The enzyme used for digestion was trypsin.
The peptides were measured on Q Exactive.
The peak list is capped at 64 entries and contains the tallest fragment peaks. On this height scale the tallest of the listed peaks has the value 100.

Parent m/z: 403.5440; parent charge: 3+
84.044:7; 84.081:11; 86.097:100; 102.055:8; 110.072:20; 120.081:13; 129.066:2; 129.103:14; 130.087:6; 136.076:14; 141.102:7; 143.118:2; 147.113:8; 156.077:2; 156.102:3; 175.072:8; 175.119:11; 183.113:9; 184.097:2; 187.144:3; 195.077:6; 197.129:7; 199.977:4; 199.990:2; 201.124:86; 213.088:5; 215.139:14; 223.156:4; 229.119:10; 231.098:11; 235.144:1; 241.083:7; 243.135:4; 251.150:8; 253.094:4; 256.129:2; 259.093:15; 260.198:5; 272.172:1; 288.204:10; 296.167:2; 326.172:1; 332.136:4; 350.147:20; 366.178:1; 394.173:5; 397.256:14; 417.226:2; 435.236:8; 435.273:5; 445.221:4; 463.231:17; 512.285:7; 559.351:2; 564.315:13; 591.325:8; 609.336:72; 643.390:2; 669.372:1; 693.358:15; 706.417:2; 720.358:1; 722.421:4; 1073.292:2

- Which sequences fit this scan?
  DLEEIPDHIK, 0.99

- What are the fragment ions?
  immonium E-H2O 84.044
immonium K-NH3 84.081
immonium L/I 86.097
immonium E 102.055
immonium H 110.072
y1-H2O 129.103
y1-NH3 130.087
y1 147.113
a2 201.124
internal-PD 213.088
internal-LE-CO 215.139
internal-HI-CO 223.156
b2 229.119
internal-EE-CO 231.098
internal-EE-H2O 241.083
internal-LE 243.135
internal-HI 251.150
internal-DH 253.094
internal-EE 259.093
y2 260.198
y5-H2O(2+) 296.167
internal-IPD 326.172
internal-PDH 350.147
internal-DHI 366.178
y3 397.256
y7-H2O(2+) 417.226
internal-IPDH 463.231
y4 512.285
y5-H2O 591.325
y5 609.336
y6 722.421